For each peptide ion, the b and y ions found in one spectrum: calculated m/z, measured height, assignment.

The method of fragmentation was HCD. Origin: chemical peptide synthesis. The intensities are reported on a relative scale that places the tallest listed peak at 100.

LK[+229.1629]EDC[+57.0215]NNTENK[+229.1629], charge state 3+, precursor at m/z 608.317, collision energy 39
358.213 / 11.0% <b4²⁺>
376.276 / 51.0% <y1>
471.349 / 44.0% <b2>
490.319 / 100.0% <y2>
600.392 / 15.0% <b3>
619.361 / 85.0% <y3>
715.419 / 49.0% <b4>
720.409 / 40.0% <y4>
834.452 / 13.0% <y5>
875.449 / 13.0% <b5>
989.492 / 11.0% <b6>

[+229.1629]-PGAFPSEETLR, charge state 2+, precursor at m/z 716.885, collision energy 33
175.119 / 100.0% <y1>
288.203 / 36.1% <y2>
327.223 / 3.3% <b1>
384.244 / 36.1% <b2>
389.251 / 42.6% <y3>
455.282 / 62.3% <b3>
518.293 / 39.4% <y4>
602.350 / 100.0% <b4>
647.336 / 3.3% <y5>
699.403 / 1.6% <b5>
734.368 / 3.3% <y6>
786.435 / 13.1% <b6>
831.421 / 47.5% <y7>
915.477 / 26.2% <b7>
978.489 / 21.3% <y8>
1044.520 / 24.6% <b8>
1049.526 / 9.8% <y9>
1106.548 / 13.1% <y10>
1145.568 / 18.0% <b9>
1258.652 / 18.0% <b10>

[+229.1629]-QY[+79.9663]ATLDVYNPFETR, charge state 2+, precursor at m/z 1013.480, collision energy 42
175.119 / 72.0% <y1>
276.167 / 100.0% <y2>
358.229 / 80.0% <b1>
405.209 / 12.0% <y3>
552.278 / 5.0% <y4>
601.258 / 37.0% <b2>
649.330 / 58.0% <y5>
672.296 / 33.0% <b3>
763.373 / 20.0% <y6>
773.343 / 29.0% <b4>
886.427 / 6.0% <b5>
926.437 / 11.0% <y7>
1001.454 / 66.0% <b6>
1025.505 / 59.0% <y8>
1100.523 / 15.0% <b7>
1140.532 / 10.0% <y9>

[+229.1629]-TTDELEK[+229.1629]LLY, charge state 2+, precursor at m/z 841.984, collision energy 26
331.218 / 5.0% <b1>
432.266 / 2.0% <b2>
547.292 / 24.0% <b3>
638.363 / 17.0% <b7²⁺>
676.335 / 6.0% <b4>
694.906 / 47.0% <b8²⁺>
751.448 / 100.0% <b9²⁺>
765.507 / 9.0% <y4>
789.419 / 4.0% <b5>
918.462 / 8.0% <b6>
1007.634 / 4.0% <y6>
1136.676 / 17.0% <y7>
1251.703 / 2.0% <y8>
1352.751 / 5.0% <y9>

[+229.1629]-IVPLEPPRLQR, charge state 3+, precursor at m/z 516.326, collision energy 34
175.119 / 14.0% <y1>
335.211 / 4.0% <y5²⁺>
343.254 / 20.0% <b1>
383.738 / 100.0% <y6²⁺>
416.262 / 4.0% <y3>
442.323 / 50.0% <b2>
539.375 / 2.0% <b3>
553.327 / 20.0% <y9²⁺>
566.358 / 2.0% <b8²⁺>
602.862 / 10.0% <y10²⁺>
652.460 / 10.0% <b4>
669.415 / 2.0% <y5>
686.929 / 4.0% <b10²⁺>
766.468 / 7.0% <y6>
781.502 / 25.0% <b5>
1105.648 / 4.0% <y9>

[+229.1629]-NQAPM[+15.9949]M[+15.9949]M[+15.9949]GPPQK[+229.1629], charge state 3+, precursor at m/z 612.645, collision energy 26
301.197 / 12.0% <y3²⁺>
344.213 / 2.0% <b1>
349.724 / 100.0% <y4²⁺>
376.276 / 15.0% <y1>
378.234 / 14.0% <y5²⁺>
451.752 / 9.0% <y6²⁺>
472.272 / 8.0% <b2>
504.334 / 7.0% <y2>
525.270 / 11.0% <y7²⁺>
543.309 / 71.0% <b3>
598.787 / 2.0% <y8²⁺>
601.387 / 53.0% <y3>
640.362 / 2.0% <b4>
647.314 / 21.0% <y9²⁺>
682.832 / 2.0% <y10²⁺>
698.440 / 55.0% <y4>
755.461 / 42.0% <y5>
787.397 / 24.0% <b5>
902.497 / 8.0% <y6>
934.432 / 9.0% <b6>
1049.532 / 2.0% <y7>
1081.468 / 8.0% <b7>
1138.489 / 25.0% <b8>

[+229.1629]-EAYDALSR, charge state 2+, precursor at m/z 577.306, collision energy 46
175.119 / 54.0% <y1>
262.151 / 11.0% <y2>
359.213 / 33.0% <b1>
375.235 / 5.0% <y3>
430.250 / 32.0% <b2>
446.272 / 65.0% <y4>
561.299 / 5.0% <y5>
593.313 / 17.0% <b3>
708.340 / 100.0% <b4>
724.362 / 3.0% <y6>
779.377 / 19.0% <b5>
795.400 / 9.0% <y7>
892.461 / 1.0% <b6>

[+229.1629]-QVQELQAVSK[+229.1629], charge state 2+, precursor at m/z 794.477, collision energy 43
358.229 / 100.0% <b1>
376.276 / 24.0% <y1>
457.297 / 30.0% <b2>
463.308 / 45.0% <y2>
562.376 / 18.0% <y3>
585.356 / 32.0% <b3>
633.413 / 22.0% <y4>
714.398 / 60.0% <b4>
761.472 / 12.0% <y5>
827.482 / 20.0% <b5>
874.556 / 7.0% <y6>
955.541 / 25.0% <b6>
1026.578 / 11.0% <b7>

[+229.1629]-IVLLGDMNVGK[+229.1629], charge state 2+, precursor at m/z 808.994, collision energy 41
343.254 / 100.0% <b1>
376.276 / 26.0% <y1>
433.297 / 51.0% <y2>
442.323 / 94.0% <b2>
532.366 / 19.0% <y3>
555.407 / 61.0% <b3>
646.409 / 13.0% <y4>
668.491 / 17.0% <b4>
725.512 / 5.0% <b5>
777.449 / 22.0% <y5>
840.539 / 26.0% <b6>
892.476 / 5.0% <y6>
949.497 / 18.0% <y7>
971.580 / 4.0% <b7>
1062.582 / 9.0% <y8>
1085.623 / 8.0% <b8>
1175.666 / 7.0% <y9>
1184.691 / 2.0% <b9>
1241.713 / 1.0% <b10>
1274.734 / 5.0% <y10>

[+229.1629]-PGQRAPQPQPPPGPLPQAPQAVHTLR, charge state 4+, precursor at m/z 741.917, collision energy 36
175.119 / 4.0% <y1>
288.203 / 1.0% <y2>
389.251 / 5.0% <y3>
461.267 / 18.0% <y8²⁺>
482.780 / 15.0% <b7²⁺>
496.785 / 5.0% <y9²⁺>
526.310 / 8.0% <y4>
560.318 / 2.0% <y16³⁺>
595.336 / 62.0% <b9²⁺>
609.341 / 14.0% <y11²⁺>
625.378 / 6.0% <y5>
635.355 / 2.0% <y18³⁺>
643.862 / 19.0% <b10²⁺>
692.388 / 11.0% <b11²⁺>
696.415 / 11.0% <y6>
739.441 / 3.0% <b5>
740.915 / 2.0% <b12²⁺>
769.425 / 100.0% <b13²⁺>
817.952 / 7.0% <b14²⁺>
818.456 / 6.0% <y23³⁺>
824.474 / 7.0% <y7>
839.973 / 2.0% <y16²⁺>
874.494 / 61.0% <b15²⁺>
888.499 / 2.0% <y17²⁺>
921.526 / 81.0% <y8>
964.553 / 5.0% <b7>
987.050 / 7.0% <b17²⁺>
992.564 / 23.0% <y9>
1022.568 / 4.0% <b18²⁺>
1061.605 / 1.0% <b8>
1120.622 / 8.0% <y10>
1189.664 / 33.0% <b9>
1217.675 / 36.0% <y11>
1286.717 / 2.0% <b10>
1330.759 / 2.0% <y12>
1484.833 / 1.0% <y14>

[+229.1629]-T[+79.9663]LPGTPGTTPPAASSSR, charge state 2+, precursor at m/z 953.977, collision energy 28
175.119 / 8.0% <y1>
262.151 / 2.0% <y2>
349.183 / 4.0% <y3>
411.184 / 84.0% <b1>
436.215 / 7.0% <y4>
507.252 / 7.0% <y5>
524.268 / 45.0% <b2>
564.786 / 5.0% <y12²⁺>
578.289 / 1.0% <y6>
621.321 / 2.0% <b3>
675.342 / 5.0% <y7>
678.343 / 4.0% <b4>
692.347 / 8.0% <y15²⁺>
748.889 / 5.0% <y16²⁺>
772.395 / 49.0% <y8>
779.390 / 11.0% <b5>
873.442 / 11.0% <y9>
876.443 / 2.0% <b6>
933.464 / 3.0% <b7>
974.490 / 4.0% <y10>
1031.512 / 4.0% <y11>
1128.564 / 60.0% <y12>
1135.560 / 3.0% <b9>
1229.612 / 4.0% <y13>
1286.634 / 5.0% <y14>
1383.686 / 100.0% <y15>
1496.770 / 26.0% <y16>